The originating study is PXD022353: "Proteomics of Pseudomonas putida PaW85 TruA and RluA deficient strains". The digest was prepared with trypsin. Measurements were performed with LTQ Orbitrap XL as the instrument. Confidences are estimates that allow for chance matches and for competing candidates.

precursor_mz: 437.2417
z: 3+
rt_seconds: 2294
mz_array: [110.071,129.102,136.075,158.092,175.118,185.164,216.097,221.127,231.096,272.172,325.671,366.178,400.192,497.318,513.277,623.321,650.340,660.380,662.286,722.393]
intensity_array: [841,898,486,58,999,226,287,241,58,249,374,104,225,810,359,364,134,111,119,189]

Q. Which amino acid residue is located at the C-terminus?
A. Residue: arginine (R).

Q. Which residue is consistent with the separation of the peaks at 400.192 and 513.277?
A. Gap of 113.085 observed, consistent with residue mass 113.084 for leucine or isoleucine (L/I).

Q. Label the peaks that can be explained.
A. 175.118: y1, 272.172: y2, 497.318: y4, 660.380: y5, 400.192: b3, 513.277: b4, 650.340: b5, 325.671: b5^2+, 158.092: y1-NH3, 366.178: int. DIH, 110.071: immonium H, 136.075: immonium Y

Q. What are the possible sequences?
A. RQDIHYPKPR
How sure: 0.99

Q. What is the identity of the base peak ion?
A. m/z 175.118: y1, the last residue (R), charge 1+.